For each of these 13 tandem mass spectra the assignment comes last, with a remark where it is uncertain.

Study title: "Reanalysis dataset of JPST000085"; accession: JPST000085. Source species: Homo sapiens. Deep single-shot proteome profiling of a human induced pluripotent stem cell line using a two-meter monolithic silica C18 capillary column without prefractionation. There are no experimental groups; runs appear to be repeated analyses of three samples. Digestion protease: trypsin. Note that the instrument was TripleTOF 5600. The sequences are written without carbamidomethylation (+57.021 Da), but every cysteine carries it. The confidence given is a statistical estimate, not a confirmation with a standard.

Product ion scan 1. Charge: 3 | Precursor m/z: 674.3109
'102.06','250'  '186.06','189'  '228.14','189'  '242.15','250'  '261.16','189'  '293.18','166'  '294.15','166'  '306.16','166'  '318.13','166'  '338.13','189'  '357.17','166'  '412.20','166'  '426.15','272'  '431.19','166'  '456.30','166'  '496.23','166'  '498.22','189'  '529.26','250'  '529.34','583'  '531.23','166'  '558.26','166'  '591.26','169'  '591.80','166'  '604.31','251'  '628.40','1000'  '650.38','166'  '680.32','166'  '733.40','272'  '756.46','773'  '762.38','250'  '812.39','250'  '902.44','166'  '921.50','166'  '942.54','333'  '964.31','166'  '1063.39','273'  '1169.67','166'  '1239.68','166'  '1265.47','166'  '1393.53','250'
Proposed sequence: M(+15.99)NSEEEDEVWQVIIGAR
Confidence in the match: 0.90
Elemental formula: C85H133N23O32S
Error: -4.9 ppm
Protein match: Diablo IAP-binding mitochondrial protein (DIABLO, Q9NR28)
Precursor neutral mass: 2019.911 Da
Residues the ladder does not order: M1-V9, I13-R17
Interpreted peaks:
102.06  E immonium
242.15  int IGA
529.34  y5
628.40  y6
942.54  y8
1265.47  b10
1393.53  b11

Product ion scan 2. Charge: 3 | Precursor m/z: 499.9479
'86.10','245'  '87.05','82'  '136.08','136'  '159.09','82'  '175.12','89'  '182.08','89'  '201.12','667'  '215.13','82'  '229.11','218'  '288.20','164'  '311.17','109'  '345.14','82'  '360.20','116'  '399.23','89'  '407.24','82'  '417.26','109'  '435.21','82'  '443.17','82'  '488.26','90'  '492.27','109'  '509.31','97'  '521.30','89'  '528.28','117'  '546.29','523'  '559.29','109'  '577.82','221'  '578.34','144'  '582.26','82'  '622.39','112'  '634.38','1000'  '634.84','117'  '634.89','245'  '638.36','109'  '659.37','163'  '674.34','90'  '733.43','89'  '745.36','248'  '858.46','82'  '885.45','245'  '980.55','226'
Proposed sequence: ALTIQLLADAQQGR
Confidence in the match: 0.90
Elemental formula: C64H112N20O21
Error: -6.1 ppm
Protein match: E3 ubiquitin-protein ligase TRIM71 (TRIM71, Q2Q1W2)
Precursor neutral mass: 1496.822 Da
Residues the ladder does not order: A1-L6, Q12-G13
Interpreted peaks:
86.10  L/I immonium
175.12  y1
360.20  y3
488.26  y4
509.31  b5-H2O
559.29  y5
622.39  b6-H2O
674.34  y6
745.36  y7
858.46  y8

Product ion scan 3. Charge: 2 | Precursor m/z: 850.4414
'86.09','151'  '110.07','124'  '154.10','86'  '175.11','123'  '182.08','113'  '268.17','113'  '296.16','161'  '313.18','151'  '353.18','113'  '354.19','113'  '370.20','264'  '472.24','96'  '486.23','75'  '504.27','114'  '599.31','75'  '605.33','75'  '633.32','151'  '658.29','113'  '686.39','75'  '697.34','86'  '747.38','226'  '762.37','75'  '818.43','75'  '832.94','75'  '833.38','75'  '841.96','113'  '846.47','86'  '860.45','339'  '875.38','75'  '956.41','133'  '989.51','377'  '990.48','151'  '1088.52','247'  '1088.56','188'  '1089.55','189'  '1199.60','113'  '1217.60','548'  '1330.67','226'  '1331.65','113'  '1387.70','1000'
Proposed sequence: QAIGIEVELNEIESR
Confidence in the match: 0.99
Elemental formula: C72H122N20O27
Error: -6.2 ppm
Protein match: Nuclear pore complex protein Nup205 (NUP205, Q92621)
Precursor neutral mass: 1698.868 Da
Residues the ladder does not order: Q1-I3, L9-N10, E11-R15
Interpreted peaks:
296.16  b3-NH3
353.18  b4-NH3
633.32  y5
860.45  y7
989.51  y8
1088.56  y9
1199.60  y10-H2O
1217.60  y10
1330.67  y11
1387.70  y12

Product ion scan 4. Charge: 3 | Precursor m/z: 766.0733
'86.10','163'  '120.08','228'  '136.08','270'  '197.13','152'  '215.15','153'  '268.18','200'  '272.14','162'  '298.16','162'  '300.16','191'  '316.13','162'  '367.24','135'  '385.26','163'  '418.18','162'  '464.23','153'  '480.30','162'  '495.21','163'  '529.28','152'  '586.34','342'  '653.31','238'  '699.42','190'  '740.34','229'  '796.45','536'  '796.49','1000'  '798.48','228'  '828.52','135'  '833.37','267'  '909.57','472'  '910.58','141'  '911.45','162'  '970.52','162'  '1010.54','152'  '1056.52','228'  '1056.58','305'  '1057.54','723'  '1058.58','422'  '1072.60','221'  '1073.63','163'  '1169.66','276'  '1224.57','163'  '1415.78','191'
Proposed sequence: ELPDGTFYSTLYLPINSPLR
Confidence in the match: 0.90
Elemental formula: C107H162N24O32
Error: +8.4 ppm
Protein match: Endoribonuclease Dicer (DICER1, Q9UPY3)
Precursor neutral mass: 2295.198 Da
Residues the ladder does not order: E1-L11, N16-S17, P18-R20
Interpreted peaks:
86.10  L/I immonium
120.08  F immonium
136.08  Y immonium
385.26  y3
586.34  y5
699.42  y6
796.45  y7
909.57  y8
1072.60  y9
1224.57  b11

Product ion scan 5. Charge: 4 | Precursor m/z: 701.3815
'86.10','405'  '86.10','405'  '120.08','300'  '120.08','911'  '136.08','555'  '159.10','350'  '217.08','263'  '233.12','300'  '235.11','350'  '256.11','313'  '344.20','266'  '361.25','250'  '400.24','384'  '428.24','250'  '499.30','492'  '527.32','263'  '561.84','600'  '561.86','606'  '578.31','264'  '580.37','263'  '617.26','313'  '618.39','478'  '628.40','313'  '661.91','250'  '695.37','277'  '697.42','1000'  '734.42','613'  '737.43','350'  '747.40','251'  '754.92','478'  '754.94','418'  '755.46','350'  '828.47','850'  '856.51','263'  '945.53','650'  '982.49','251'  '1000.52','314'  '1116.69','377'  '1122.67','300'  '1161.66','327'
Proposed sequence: FSAPPNSLVSFFDASLPGTLPVLNRR
Confidence in the match: 0.90
Elemental formula: C129H200N34O36
Error: +3.7 ppm
Protein match: Glutamyl-tRNA(Gln) amidotransferase subunit B, mitochondrial (GATB, O75879)
Precursor neutral mass: 2801.497 Da
Residues the ladder does not order: F1-S2, A3-V9, P17-R26
Interpreted peaks:
86.10  L/I immonium
120.08  F immonium
235.11  b2
428.24  y3-NH3
561.84  y10^2+
618.39  y11^2+
661.91  y12^2+
697.42  y13^2+
754.94  y14^2+
828.47  y15^2+
945.53  y17^2+
982.49  b10-H2O
1000.52  b10
1122.67  y10

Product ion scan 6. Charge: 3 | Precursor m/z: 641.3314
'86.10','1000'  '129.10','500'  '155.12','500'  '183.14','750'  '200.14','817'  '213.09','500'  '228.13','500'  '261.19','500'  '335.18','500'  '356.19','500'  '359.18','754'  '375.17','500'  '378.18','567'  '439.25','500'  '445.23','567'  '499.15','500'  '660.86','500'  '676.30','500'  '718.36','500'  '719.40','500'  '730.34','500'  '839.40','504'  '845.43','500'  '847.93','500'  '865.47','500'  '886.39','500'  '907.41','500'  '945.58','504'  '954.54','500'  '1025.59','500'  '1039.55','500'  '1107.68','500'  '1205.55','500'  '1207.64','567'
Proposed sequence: NIM(+15.99)INLM(+15.99)DILEVDTKK
Confidence in the match: 0.90
Elemental formula: C82H144N20O28S2
Error: -9.2 ppm
Protein match: Delta(24)-sterol reductase (DHCR24, Q15392)
Precursor neutral mass: 1920.972 Da
Residues the ladder does not order: N1-I2, I4-N5, M7-D8, E11-K16
Interpreted peaks:
86.10  L/I immonium
129.10  y1-H2O
200.14  a2
375.17  b3
660.86  y11^2+
719.40  y6
847.93  y14^2+
945.58  y8
1207.64  y10

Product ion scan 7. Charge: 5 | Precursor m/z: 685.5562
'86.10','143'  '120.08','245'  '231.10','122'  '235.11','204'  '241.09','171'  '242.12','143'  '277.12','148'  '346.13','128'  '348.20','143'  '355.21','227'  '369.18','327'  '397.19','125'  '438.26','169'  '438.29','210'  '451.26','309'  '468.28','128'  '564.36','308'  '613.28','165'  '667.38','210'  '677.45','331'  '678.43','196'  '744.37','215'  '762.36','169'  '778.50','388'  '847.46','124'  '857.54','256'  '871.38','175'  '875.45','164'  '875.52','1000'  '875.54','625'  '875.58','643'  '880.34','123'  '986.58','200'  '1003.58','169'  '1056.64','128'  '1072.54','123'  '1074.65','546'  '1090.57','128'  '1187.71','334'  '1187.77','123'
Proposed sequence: EEGVSFLINTFEGGGCGQPSGILAQPTLLYLR
Confidence in the match: 0.90
Elemental formula: C153H239N39O48S
Error: +7.8 ppm
Protein match: DNA-dependent protein kinase catalytic subunit (PRKDC, P78527)
Precursor neutral mass: 3422.745 Da
Residues the ladder does not order: E1-L7, N9-I22, T27-L28, Y30-R32
Interpreted peaks:
231.10  a2
235.11  int SF
277.12  int FE
451.26  y3
468.28  int PSGIL
564.36  y4
744.37  b7-H2O
762.36  b7
778.50  y6
847.46  a8
857.54  y7-H2O
875.45  b8
875.54  y7
986.58  y8-NH3
1003.58  y8
1072.54  b10-H2O
1074.65  y9
1187.71  y10

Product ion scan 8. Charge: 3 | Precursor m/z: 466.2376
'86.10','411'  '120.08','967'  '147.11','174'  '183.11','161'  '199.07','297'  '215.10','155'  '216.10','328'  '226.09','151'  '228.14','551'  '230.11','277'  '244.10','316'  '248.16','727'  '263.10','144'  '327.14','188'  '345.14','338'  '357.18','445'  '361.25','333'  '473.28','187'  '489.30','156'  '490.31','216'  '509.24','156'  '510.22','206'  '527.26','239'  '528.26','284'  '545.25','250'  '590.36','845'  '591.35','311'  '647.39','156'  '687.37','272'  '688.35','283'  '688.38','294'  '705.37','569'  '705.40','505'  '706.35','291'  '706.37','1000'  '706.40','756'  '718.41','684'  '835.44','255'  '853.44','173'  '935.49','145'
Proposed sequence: LNESTFDTQITK
Confidence in the match: 0.99
Elemental formula: C60H97N15O23
Error: +2.0 ppm
Protein match: DNA-dependent protein kinase catalytic subunit (PRKDC, P78527)
Precursor neutral mass: 1395.691 Da
Residues the ladder does not order: L1-N2, S4-T5
Interpreted peaks:
86.10  L/I immonium
120.08  F immonium
147.11  y1
226.09  int NE-H2O
228.14  b2
230.11  int TQ
244.10  int NE
248.16  y2
263.10  int FD
345.14  int DTQ
357.18  b3
361.25  y3
489.30  y4
527.26  b5-H2O
545.25  b5
590.36  y5
687.37  y6-H2O
688.35  y6-NH3
705.37  y6
935.49  y8-H2O

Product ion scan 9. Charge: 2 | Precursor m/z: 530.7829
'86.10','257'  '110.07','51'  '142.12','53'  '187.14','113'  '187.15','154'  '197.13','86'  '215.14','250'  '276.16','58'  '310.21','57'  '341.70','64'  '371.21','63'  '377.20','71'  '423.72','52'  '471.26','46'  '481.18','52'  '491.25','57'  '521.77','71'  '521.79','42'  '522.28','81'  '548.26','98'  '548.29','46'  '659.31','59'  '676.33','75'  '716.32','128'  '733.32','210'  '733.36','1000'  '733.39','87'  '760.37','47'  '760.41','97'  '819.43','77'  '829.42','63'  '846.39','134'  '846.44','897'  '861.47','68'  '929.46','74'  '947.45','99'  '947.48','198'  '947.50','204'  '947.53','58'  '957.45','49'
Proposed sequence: ITIGQGNTEK
Confidence in the match: 0.99
Elemental formula: C44H77N13O17
Error: -4.5 ppm
Protein match: Monofunctional C1-tetrahydrofolate synthase, mitochondrial (MTHFD1L, Q6UB35)
Precursor neutral mass: 1059.551 Da
Residues the ladder does not order: E9-K10
Interpreted peaks:
86.10  L/I immonium
187.14  a2
197.13  b2-H2O
215.14  b2
276.16  y2
310.21  b3-H2O
377.20  y3
423.72  y8^2+
491.25  y4
522.28  precursor-NH3^2+
548.26  y5
676.33  y6
716.32  y7-NH3
733.36  y7
846.44  y8
929.46  y9-H2O
947.48  y9

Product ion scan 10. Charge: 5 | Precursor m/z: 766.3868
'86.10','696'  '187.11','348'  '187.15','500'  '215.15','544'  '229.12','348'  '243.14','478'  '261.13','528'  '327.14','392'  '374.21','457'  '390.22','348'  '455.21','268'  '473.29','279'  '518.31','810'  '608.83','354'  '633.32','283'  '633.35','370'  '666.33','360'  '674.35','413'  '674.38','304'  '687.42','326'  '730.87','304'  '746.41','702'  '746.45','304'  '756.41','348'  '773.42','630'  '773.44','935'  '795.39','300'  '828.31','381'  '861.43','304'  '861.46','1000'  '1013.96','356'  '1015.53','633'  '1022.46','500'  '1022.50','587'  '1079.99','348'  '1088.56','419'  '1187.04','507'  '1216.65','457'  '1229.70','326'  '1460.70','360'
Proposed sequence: TLPYLVSNVIELLDVDPNDQEEDGANIDLDSQRK
Confidence in the match: 0.90
Elemental formula: C164H263N43O62
Error: +5.9 ppm
Protein match: 26S proteasome regulatory subunit 6A (PSMC3, P17980)
Precursor neutral mass: 3826.898 Da
Residues the ladder does not order: T1-V6, S7-E11, D14-V15, P17-Q20, G24-A25, N26-I27, S31-K34
Interpreted peaks:
187.15  a2
374.21  int LPY
518.31  y4
608.83  y11^2+
633.32  y5
666.33  y12^2+
687.42  b6
730.87  y13^2+
746.41  y6
795.39  y14^2+
861.43  y7
1013.96  y18-NH3^2+
1022.46  y18^2+
1079.99  y19^2+
1088.56  y9
1187.04  y21^2+
1216.65  y11
1229.70  b11
1460.70  y13

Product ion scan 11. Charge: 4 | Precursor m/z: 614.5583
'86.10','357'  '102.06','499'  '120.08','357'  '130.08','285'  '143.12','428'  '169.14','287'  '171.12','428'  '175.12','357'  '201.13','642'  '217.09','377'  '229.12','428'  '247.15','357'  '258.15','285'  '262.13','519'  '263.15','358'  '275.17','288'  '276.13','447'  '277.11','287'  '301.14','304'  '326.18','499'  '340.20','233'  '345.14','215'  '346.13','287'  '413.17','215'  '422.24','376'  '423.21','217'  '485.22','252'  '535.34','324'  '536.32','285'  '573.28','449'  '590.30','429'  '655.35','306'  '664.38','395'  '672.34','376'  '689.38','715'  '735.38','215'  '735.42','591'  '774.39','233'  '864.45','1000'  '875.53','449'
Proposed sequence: AVTNFGVPVEVFDSEEAEIFQK
Confidence in the match: 0.90
Elemental formula: C112H167N25O37
Error: +3.5 ppm
Protein match: Bromodomain-containing protein 7 (BRD7, Q9NPI1)
Precursor neutral mass: 2454.204 Da
Residues the ladder does not order: A1-V2, T3-G6, P8-E15, E18-I19, Q21-K22
Interpreted peaks:
102.06  E immonium
120.08  F immonium
143.12  a2
171.12  b2
258.15  y2-NH3
275.17  y2
326.18  int PVE
346.13  int SEE
422.24  y3
573.28  b6-NH3
590.30  b6
664.38  y5
672.34  b7-NH3
689.38  b7
735.42  y6
864.45  y7

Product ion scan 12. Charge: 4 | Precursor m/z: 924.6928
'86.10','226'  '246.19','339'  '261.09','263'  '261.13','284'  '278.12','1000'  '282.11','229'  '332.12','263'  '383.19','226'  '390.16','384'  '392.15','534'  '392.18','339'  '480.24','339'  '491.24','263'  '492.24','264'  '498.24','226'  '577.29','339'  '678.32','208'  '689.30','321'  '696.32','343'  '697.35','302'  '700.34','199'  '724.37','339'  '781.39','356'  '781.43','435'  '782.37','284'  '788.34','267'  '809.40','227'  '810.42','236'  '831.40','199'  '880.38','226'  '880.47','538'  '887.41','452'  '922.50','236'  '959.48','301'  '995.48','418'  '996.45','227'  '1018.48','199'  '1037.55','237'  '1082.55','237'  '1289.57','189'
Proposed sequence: NYNVPYEPDSVVMAEAPPGVETDLIDVGFTDDVK
Confidence in the match: 0.60
Precursor neutral mass: 3694.742 Da
Interpreted peaks:
86.10  L/I immonium
246.19  y2
261.09  b2-NH3
278.12  b2
383.19  int PGVE
392.15  b3
491.24  b4
498.24  y9^2+
577.29  y5
781.39  y7
880.38  b7
995.48  y9

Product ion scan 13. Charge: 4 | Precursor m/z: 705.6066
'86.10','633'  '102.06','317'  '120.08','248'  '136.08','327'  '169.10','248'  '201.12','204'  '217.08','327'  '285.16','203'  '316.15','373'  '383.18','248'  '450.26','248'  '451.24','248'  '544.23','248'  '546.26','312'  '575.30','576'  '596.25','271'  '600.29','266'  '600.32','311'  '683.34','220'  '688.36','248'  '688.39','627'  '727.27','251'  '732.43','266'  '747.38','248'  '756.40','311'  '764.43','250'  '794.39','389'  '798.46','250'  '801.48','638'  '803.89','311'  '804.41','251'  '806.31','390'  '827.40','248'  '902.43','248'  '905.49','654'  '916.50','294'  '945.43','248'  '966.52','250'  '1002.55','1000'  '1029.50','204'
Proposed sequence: GVSENIMLGQLAPAGTGCFDLLLDAEK
Confidence in the match: 0.90
Elemental formula: C122H199N31O41S2
Error: +3.3 ppm
Protein match: DNA-directed RNA polymerase II subunit RPB1 (POLR2A, P24928)
Precursor neutral mass: 2818.397 Da
Residues the ladder does not order: G1-Q10, L11-A12, P13-F19, D20-L21, L23-K27
Interpreted peaks:
575.30  y5
688.39  y6
803.89  y15^2+
827.40  b8-NH3
916.50  y8
1029.50  b10